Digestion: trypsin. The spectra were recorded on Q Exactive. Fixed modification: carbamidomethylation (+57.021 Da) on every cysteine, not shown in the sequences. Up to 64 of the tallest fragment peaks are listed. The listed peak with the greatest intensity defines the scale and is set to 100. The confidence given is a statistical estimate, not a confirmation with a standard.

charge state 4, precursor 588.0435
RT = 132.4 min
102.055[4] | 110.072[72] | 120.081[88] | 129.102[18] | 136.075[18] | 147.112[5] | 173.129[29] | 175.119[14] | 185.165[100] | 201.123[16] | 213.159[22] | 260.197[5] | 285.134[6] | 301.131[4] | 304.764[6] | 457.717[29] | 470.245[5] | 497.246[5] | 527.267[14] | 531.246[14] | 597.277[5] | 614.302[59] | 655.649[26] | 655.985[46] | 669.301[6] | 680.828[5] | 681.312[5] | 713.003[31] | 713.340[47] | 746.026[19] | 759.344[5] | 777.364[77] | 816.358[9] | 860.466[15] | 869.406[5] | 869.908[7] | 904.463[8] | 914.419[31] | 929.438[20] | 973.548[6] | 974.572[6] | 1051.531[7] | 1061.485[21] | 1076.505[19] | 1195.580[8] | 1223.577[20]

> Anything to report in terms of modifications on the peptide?
Modifications to report: none.

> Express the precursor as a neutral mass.
Neutral mass: 2348.145 Da; formula: (m/z − 1.00728) × 4.

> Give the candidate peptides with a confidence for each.
LVGDARPGDFLFFHYSGHGTR
Confidence: very high, 99%

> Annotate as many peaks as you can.
185.165 -> a2, 120.081 -> F immonium, 777.364 -> y7, 110.072 -> H immonium, 614.302 -> y6, 713.340 -> y19³⁺ M+1, 655.985 -> y17³⁺ M+1, 713.003 -> y19³⁺, 914.419 -> y8, 457.717 -> y8²⁺, 655.649 -> y17³⁺, 213.159 -> b2, 1061.485 -> y9, 746.026 -> y20³⁺, 136.075 -> Y immonium, 527.267 -> y5, 531.246 -> y9²⁺, 175.119 -> y1, 869.908 -> y15²⁺ M+1, 285.134 -> internal FH, 470.245 -> y4, 759.344 -> y7-H2O, 869.406 -> y15²⁺, 597.277 -> y6-NH3, 301.131 -> internal HY